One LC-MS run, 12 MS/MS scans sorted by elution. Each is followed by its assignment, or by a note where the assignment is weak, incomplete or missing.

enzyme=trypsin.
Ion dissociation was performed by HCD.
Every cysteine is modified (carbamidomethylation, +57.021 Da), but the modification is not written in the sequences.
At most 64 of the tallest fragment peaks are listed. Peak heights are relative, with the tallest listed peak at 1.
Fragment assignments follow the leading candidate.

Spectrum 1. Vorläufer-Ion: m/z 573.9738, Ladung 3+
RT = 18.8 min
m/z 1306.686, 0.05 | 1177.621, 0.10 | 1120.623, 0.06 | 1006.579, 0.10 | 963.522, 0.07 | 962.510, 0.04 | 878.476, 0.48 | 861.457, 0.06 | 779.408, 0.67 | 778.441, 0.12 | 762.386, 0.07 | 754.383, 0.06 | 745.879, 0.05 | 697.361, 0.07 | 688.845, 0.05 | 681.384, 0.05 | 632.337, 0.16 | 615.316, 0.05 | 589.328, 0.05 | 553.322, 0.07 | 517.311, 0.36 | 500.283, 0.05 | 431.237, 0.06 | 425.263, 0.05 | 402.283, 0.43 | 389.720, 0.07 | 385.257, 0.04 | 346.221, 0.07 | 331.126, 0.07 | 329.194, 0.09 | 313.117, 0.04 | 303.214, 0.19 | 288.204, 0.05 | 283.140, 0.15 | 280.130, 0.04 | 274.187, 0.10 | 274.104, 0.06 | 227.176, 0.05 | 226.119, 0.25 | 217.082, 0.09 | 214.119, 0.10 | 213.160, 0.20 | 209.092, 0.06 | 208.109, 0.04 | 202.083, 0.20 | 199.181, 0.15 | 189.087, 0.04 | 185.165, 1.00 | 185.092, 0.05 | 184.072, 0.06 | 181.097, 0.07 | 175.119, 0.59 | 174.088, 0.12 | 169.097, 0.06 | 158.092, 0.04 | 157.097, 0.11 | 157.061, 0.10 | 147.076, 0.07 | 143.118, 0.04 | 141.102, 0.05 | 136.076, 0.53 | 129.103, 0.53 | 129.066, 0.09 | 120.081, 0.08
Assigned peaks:
m/z 120.081: Imm-F
m/z 158.092: y1-17
m/z 174.088: internal NS-28
m/z 175.119: y1
m/z 184.072: internal NS-18
m/z 185.165: a2
m/z 189.087: internal SE-28
m/z 202.083: internal NS
m/z 213.160: b2
m/z 214.119: internal VN
m/z 217.082: internal SE
m/z 274.104: internal SEG
m/z 274.187: y2
m/z 313.117: internal NSE-18
m/z 331.126: internal NSE
m/z 385.257: y3-17
m/z 402.283: y3
m/z 500.283: y4-17
m/z 517.311: y4
m/z 589.328: y10(2+)
m/z 615.316: y5-17
m/z 632.337: y5
m/z 688.845: y12-17(2+)
m/z 697.361: y12(2+)
m/z 745.879: y13-17(2+)
m/z 754.383: y13(2+)
m/z 762.386: y6-17
m/z 779.408: y6
m/z 861.457: y7-17
m/z 878.476: y7
m/z 1006.579: y8
m/z 1120.623: y9
m/z 1177.621: y10
m/z 1306.686: y11
Proposed peptide: IVNSEGNKVFDDKVR (near certain)

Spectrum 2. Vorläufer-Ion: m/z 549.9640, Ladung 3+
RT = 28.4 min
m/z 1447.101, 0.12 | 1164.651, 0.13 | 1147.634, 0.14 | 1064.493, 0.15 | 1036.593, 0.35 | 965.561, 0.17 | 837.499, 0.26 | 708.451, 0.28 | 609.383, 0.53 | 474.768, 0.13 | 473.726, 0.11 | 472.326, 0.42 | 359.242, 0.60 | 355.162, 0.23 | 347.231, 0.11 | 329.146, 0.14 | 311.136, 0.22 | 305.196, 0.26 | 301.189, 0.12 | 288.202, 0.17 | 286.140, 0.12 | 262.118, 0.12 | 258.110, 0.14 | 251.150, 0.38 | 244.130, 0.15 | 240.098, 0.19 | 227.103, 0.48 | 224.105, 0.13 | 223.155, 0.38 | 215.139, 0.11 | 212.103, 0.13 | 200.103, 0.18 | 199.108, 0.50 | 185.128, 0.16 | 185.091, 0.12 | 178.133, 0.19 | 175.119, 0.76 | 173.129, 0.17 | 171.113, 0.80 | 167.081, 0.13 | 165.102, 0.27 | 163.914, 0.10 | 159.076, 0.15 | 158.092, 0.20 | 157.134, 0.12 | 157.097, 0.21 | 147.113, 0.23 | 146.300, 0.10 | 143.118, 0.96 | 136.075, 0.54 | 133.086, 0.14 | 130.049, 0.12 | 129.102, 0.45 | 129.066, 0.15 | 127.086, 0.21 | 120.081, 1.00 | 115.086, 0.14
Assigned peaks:
m/z 143.118: a2
m/z 157.097: internal SP-28
m/z 157.134: internal IA-28
m/z 158.092: y1-17
m/z 159.076: internal AS
m/z 167.081: internal SP-18
m/z 171.113: b2
m/z 175.119: y1
m/z 185.091: internal SP
m/z 185.128: internal IA
m/z 199.108: internal PE-28
m/z 200.103: internal QA
m/z 223.155: internal HI-28
m/z 227.103: internal PE
m/z 240.098: internal EQ-18
m/z 251.150: internal HI
m/z 258.110: internal EQ
m/z 288.202: y2
m/z 305.196: y5(2+)
m/z 311.136: internal EQA-18
m/z 329.146: internal EQA
m/z 355.162: internal PEQ
m/z 359.242: y3
m/z 472.326: y4
m/z 474.768: y8-17(2+)
m/z 609.383: y5
m/z 708.451: y6
m/z 837.499: y7
m/z 965.561: y8
m/z 1036.593: y9
m/z 1147.634: y10-17
m/z 1164.651: y10
Proposed peptide: VASPEQAQEVHIALR (near certain)

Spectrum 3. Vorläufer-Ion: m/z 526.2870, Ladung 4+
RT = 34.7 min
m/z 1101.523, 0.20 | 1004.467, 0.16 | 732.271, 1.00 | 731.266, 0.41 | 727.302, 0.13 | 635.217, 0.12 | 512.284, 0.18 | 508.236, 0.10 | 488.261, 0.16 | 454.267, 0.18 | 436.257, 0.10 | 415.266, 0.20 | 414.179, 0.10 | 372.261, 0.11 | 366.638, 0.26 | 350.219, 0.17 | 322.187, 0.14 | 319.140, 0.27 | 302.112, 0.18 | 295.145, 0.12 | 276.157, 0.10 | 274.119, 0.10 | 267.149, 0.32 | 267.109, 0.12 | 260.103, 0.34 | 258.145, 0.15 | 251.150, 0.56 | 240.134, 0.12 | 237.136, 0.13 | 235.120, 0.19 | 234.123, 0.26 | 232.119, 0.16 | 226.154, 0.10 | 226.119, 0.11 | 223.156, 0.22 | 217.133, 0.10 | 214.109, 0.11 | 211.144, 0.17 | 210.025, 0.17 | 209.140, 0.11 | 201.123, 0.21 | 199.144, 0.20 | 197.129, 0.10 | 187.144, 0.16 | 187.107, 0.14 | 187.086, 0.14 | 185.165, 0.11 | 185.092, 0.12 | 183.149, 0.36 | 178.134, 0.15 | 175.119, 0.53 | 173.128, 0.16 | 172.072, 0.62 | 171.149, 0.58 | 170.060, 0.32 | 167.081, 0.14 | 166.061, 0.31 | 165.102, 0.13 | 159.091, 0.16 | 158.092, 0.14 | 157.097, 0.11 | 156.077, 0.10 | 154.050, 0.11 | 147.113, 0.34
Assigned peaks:
m/z 147.113: y1
m/z 171.149: a2
m/z 199.144: b2
m/z 258.145: y2-18
m/z 276.157: y2
m/z 512.284: y4
m/z 1004.467: y8
m/z 1101.523: y9
Proposed peptide: VVLHPIKDVPSEFEHVEK (very likely)

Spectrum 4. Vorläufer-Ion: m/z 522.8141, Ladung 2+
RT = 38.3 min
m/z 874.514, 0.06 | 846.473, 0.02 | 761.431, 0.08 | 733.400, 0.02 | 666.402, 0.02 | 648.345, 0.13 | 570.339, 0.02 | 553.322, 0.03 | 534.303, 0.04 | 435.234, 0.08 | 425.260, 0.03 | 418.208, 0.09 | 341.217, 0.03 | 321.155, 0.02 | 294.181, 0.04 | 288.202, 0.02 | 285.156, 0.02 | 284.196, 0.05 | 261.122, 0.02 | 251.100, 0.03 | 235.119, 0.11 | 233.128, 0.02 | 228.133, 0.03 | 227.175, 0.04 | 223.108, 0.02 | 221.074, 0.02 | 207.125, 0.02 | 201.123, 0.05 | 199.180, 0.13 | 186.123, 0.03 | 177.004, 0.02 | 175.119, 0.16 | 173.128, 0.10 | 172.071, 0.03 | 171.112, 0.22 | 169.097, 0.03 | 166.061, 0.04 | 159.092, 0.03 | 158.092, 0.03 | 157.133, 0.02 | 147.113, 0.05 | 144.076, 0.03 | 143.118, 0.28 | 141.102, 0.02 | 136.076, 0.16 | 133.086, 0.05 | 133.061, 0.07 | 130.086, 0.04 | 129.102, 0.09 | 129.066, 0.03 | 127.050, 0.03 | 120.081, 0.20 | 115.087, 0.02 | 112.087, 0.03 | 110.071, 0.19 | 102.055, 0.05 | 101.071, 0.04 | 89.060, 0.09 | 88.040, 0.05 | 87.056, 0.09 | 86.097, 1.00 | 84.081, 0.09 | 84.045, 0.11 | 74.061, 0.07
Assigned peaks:
m/z 86.097: Imm-L/I
m/z 87.056: Imm-N
m/z 112.087: Imm-R-17
m/z 136.076: Imm-Y
m/z 143.118: a2
m/z 158.092: y1-17
m/z 171.112: b2
m/z 175.119: y1
m/z 199.180: internal LI-28
m/z 227.175: internal LI
m/z 228.133: internal IN
m/z 233.128: internal PY-28
m/z 261.122: internal PY
m/z 284.196: b3
m/z 321.155: y2-17
m/z 341.217: internal LIN
m/z 418.208: y3-17
m/z 435.234: y3
m/z 534.303: y4
m/z 648.345: y5
m/z 761.431: y6
m/z 874.514: y7
Proposed peptide: AVLINVPYR (near certain)

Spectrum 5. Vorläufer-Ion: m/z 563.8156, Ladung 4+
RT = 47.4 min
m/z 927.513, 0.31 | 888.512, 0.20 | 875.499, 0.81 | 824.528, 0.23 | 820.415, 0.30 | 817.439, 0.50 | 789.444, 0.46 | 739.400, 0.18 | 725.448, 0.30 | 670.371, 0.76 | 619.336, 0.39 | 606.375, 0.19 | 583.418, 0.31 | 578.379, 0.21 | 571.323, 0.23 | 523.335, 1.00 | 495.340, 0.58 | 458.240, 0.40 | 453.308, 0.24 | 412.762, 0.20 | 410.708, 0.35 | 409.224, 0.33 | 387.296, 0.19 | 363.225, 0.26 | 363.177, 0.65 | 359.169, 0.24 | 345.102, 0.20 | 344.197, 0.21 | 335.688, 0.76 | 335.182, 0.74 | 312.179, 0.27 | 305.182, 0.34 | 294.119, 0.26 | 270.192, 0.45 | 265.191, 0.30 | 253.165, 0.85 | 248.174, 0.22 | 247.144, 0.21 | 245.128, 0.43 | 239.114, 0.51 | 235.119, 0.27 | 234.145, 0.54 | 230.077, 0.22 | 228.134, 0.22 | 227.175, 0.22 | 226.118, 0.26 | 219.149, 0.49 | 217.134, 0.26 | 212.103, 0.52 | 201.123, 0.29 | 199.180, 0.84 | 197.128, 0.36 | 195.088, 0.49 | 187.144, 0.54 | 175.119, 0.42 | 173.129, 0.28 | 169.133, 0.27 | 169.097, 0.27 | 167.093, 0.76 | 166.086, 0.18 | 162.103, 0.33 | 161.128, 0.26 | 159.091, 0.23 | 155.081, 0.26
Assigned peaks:
m/z 175.119: b3-18(2+)
m/z 201.123: y4-17(2+)
m/z 226.118: internal PAG
m/z 234.145: y2
m/z 253.165: b2-17
m/z 270.192: b2
m/z 305.182: y3
m/z 335.688: b6(2+)
m/z 344.197: internal PFV
m/z 363.177: internal PAGH
m/z 409.224: b7(2+)
m/z 458.240: internal PFVN
m/z 495.340: a5
m/z 523.335: b5
m/z 571.323: internal PFVNI
m/z 606.375: b6-64
m/z 619.336: y12(2+)
m/z 670.371: b6
m/z 789.444: a7
m/z 817.439: b7
m/z 875.499: y8
Proposed peptide: LRPGVM[+15.9949]FVVPAGHPFVNIASK (very likely)

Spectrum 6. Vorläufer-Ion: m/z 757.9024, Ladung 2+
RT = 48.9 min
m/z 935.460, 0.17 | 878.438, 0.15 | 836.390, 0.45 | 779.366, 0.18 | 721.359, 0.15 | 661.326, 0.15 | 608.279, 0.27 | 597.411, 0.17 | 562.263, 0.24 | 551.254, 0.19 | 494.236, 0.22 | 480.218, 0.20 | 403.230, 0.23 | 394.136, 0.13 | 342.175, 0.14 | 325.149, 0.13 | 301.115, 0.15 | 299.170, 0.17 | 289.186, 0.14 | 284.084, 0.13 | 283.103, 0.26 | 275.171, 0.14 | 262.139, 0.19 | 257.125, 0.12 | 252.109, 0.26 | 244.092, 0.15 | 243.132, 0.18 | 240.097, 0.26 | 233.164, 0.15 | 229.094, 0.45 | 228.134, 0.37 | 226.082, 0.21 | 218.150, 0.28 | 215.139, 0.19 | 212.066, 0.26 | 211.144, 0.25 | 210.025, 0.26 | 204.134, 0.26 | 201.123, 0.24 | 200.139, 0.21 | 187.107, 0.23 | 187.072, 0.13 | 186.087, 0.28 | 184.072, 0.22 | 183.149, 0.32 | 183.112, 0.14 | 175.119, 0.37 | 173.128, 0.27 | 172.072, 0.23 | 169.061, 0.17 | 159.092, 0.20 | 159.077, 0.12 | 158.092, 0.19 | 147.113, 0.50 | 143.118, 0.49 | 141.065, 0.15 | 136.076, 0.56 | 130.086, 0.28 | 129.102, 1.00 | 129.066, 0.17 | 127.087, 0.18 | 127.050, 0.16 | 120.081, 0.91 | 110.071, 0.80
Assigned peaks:
m/z 129.102: y1-18
m/z 130.086: y1-17
m/z 147.113: y1
m/z 159.092: Imm-W
m/z 212.066: b2-17
m/z 229.094: b2
m/z 262.139: y2
m/z 325.149: b3-17
m/z 342.175: b3
m/z 562.263: y5
m/z 661.326: y6
Proposed peptide: NNLQTGLIVGGWDK (very likely)

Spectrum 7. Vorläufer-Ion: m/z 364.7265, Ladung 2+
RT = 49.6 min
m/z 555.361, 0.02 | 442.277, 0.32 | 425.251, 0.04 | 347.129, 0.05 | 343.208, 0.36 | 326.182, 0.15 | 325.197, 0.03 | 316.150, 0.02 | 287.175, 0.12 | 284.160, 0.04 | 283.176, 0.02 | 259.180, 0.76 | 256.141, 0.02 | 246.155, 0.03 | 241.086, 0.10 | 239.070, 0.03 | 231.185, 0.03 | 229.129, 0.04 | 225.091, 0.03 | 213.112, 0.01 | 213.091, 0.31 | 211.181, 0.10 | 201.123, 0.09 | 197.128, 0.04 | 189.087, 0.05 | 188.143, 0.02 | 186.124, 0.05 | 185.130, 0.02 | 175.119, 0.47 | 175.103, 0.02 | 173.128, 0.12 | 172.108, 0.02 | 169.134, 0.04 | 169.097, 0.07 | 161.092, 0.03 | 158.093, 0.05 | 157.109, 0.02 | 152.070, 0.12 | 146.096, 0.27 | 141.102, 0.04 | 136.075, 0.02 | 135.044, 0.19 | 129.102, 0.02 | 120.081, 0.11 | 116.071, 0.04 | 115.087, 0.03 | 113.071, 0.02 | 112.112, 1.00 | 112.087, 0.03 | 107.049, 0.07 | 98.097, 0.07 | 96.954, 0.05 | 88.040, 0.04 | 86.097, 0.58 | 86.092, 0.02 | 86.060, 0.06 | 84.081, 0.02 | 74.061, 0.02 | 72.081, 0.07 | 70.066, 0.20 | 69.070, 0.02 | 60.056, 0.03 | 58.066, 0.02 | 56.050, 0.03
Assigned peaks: no assignments
Proposed peptide: no reliable match

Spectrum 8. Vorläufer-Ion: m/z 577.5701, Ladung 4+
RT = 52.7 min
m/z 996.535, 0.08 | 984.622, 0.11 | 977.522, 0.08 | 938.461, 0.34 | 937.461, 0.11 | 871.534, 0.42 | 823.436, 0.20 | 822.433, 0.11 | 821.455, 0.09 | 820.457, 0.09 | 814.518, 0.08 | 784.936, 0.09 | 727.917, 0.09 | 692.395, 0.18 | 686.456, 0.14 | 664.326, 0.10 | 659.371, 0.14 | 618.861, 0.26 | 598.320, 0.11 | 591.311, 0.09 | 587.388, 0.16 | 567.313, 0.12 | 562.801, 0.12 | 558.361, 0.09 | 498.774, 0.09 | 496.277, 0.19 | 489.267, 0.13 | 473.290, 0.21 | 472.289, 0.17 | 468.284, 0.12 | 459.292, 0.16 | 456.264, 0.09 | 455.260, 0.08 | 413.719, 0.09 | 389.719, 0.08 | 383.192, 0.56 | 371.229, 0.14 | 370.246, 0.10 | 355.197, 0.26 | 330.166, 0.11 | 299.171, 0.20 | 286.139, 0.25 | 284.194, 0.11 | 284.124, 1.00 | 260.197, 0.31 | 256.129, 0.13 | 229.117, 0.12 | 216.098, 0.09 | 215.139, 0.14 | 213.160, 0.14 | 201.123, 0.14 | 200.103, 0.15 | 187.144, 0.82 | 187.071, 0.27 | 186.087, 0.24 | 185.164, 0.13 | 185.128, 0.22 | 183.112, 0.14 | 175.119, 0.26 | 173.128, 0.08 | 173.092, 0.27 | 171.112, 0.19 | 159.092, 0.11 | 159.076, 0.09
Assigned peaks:
m/z 173.092: b2
m/z 260.197: y2
m/z 370.246: y3-18
m/z 371.229: y3-17
m/z 459.292: y4
m/z 558.361: y5
m/z 618.861: y11(2+)
m/z 692.395: y12(2+)
m/z 727.917: y13(2+)
m/z 784.936: y14(2+)
m/z 820.457: y15(2+)
Proposed peptide: ATPGEVLANAFGLRHSQVAQIK (very likely)
Apparently also in the isolation window: VAIGQVLLSVR (2+, m/z 577.87): b2 171.112, y1 175.119, y5 587.388, y6 686.456, y7 814.518, y8 871.534, y9 984.622

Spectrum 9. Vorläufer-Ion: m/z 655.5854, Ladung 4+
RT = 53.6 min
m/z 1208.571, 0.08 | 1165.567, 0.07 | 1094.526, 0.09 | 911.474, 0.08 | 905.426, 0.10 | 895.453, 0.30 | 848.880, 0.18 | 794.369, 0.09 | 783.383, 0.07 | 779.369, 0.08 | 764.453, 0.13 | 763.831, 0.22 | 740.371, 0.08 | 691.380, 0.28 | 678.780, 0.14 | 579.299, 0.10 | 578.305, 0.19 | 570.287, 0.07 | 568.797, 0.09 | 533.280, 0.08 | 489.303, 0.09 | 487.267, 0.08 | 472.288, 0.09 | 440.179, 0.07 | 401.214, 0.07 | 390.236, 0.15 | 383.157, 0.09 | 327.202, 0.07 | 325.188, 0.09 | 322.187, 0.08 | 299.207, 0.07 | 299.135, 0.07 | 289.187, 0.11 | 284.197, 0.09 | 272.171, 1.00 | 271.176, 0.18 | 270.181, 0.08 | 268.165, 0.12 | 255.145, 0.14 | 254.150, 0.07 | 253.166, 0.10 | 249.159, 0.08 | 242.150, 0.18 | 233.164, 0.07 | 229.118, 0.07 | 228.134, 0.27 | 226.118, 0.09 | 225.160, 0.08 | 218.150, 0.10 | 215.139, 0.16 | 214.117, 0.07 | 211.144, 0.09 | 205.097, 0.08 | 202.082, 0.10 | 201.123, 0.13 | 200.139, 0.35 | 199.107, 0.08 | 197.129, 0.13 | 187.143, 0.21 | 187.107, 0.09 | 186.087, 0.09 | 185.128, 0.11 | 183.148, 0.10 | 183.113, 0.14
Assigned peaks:
m/z 183.113: b2-17
m/z 187.107: y4-17(2+)
m/z 200.139: b2
m/z 201.123: y2-17
m/z 218.150: y2
m/z 253.166: b3-18
m/z 254.150: b3-17
m/z 268.165: internal APV
m/z 271.176: b3
m/z 289.187: y3
m/z 325.188: b7-17(2+)
m/z 390.236: y4
m/z 489.303: y5
m/z 533.280: internal PVQAH
m/z 568.797: b11(2+)
m/z 895.453: y9
Proposed peptide: AKAPVQAHFGELDNFVGFSDVTAAK (very likely)

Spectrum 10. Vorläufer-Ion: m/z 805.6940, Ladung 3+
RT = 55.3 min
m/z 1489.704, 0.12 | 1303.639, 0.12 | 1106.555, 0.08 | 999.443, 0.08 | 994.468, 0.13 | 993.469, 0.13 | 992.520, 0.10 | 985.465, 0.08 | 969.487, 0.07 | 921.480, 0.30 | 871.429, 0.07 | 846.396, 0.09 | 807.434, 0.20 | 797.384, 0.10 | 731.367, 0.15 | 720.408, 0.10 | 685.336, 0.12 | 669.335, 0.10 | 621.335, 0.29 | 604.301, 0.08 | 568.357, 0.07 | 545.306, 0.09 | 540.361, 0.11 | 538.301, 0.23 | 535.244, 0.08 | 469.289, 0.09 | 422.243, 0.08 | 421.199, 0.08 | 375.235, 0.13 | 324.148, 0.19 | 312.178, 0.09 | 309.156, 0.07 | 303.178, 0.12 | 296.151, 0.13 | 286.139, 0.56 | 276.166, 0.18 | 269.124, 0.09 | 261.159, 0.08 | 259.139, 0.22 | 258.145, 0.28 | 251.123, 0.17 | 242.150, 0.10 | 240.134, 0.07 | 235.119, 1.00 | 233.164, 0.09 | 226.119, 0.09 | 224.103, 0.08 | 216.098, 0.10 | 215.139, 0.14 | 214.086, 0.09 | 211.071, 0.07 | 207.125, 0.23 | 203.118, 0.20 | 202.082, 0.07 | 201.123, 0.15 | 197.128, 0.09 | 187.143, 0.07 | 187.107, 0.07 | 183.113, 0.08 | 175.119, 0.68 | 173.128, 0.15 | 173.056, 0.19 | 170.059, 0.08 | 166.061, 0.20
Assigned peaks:
m/z 173.056: b2
m/z 175.119: y1
m/z 258.145: a3
m/z 259.139: y2-17
m/z 276.166: y2
m/z 286.139: b3
m/z 375.235: y3
m/z 421.199: internal PHW
m/z 535.244: internal PHWN
m/z 538.301: y4
m/z 621.335: y5-64
m/z 685.336: y5
m/z 720.408: y6-64
m/z 807.434: y7-64
m/z 871.429: y7
m/z 921.480: y8-64
m/z 985.465: y8
m/z 992.520: y9-64
m/z 1106.555: y10-64
Proposed peptide: DGIFMPHWNM[+15.9949]NANSVM[+15.9949]YVTR (toss-up) / DGIFM[+15.9949]PHWNMNANSVM[+15.9949]YVTR (long shot)
Too few site-determining ions to place the modification firmly.

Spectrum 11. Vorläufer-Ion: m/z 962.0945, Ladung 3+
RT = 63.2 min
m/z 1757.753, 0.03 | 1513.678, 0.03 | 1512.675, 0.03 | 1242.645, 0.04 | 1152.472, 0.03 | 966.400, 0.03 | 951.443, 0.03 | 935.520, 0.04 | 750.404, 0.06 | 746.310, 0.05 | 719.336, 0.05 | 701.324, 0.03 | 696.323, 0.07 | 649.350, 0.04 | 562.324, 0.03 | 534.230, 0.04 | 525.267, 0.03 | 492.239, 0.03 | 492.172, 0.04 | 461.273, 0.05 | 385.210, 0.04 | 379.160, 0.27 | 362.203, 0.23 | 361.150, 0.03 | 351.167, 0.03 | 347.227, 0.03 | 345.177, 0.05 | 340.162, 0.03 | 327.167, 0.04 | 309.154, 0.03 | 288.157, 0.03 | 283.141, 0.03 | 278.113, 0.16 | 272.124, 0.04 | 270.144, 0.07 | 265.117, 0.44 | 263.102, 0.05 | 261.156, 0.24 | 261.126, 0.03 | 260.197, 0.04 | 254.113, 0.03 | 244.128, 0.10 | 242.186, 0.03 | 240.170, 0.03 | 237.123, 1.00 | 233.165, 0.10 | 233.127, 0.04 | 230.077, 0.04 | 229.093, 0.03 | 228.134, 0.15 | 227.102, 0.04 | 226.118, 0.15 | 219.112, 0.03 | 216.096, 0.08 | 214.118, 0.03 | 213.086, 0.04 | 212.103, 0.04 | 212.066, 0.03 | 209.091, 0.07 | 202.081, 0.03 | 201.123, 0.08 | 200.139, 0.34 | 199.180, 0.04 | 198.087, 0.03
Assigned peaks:
m/z 198.087: internal TN-18
m/z 200.139: internal NI-28
m/z 201.123: internal TV
m/z 202.081: internal DN-28
m/z 213.086: internal DP
m/z 216.096: internal TN
m/z 228.134: internal NI
m/z 230.077: internal DN
m/z 237.123: a2
m/z 244.128: y2-17
m/z 261.156: y2
m/z 263.102: internal FD
m/z 265.117: b2
m/z 270.144: internal STV-18
m/z 278.113: internal YN
m/z 288.157: internal STV
m/z 345.177: y3-17
m/z 351.167: a3
m/z 361.150: b3-18
m/z 362.203: y3
m/z 379.160: b3
m/z 461.273: y4
m/z 492.172: internal FDND
m/z 492.239: b4
m/z 534.230: internal DFRD
m/z 562.324: y5
m/z 649.350: y6
m/z 746.310: internal PDFRDD
m/z 750.404: y7
m/z 951.443: y16(2+)
Proposed peptide: TYNIFDNDPDFRDDYGWTSTVTNK (very likely)

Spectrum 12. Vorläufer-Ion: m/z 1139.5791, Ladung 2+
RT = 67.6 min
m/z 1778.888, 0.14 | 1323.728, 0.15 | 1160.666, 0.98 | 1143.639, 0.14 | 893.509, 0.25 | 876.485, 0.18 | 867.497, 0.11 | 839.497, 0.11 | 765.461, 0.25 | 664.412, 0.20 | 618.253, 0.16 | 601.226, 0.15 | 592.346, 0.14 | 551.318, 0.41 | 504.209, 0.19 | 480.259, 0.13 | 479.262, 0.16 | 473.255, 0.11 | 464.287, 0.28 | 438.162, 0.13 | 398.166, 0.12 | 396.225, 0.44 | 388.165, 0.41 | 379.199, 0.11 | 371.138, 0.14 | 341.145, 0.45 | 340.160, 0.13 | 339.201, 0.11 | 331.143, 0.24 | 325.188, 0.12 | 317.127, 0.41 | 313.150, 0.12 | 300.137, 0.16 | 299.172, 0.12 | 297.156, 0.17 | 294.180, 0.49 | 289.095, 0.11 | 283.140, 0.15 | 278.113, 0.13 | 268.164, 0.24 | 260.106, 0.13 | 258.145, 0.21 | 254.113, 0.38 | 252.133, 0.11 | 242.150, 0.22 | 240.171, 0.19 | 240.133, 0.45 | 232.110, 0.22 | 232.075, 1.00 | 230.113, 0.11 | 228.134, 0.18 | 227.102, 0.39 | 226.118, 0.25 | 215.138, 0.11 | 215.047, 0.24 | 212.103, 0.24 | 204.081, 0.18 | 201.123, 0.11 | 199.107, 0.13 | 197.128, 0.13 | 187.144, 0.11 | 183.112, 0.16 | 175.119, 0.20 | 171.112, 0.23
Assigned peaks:
m/z 204.081: a2
m/z 212.103: internal GGP
m/z 228.134: internal GIG
m/z 232.075: b2
m/z 240.133: internal LSG-18
m/z 258.145: internal LSG
m/z 268.164: internal PGI
m/z 294.180: y2
m/z 299.172: internal GIQ
m/z 317.127: internal CVG
m/z 325.188: internal IGGP
m/z 331.143: b3
m/z 341.145: internal PEN
m/z 388.165: b4
m/z 396.225: internal PGIQ
m/z 398.166: internal GPEN
m/z 464.287: y4
m/z 504.209: internal PENY
m/z 551.318: y5
m/z 876.485: y8-17
m/z 893.509: y8
m/z 1143.639: y11-17
m/z 1160.666: y11
m/z 1323.728: y12
Proposed peptide: ACVGIGGPENYPGIQTLSGLFK (near certain)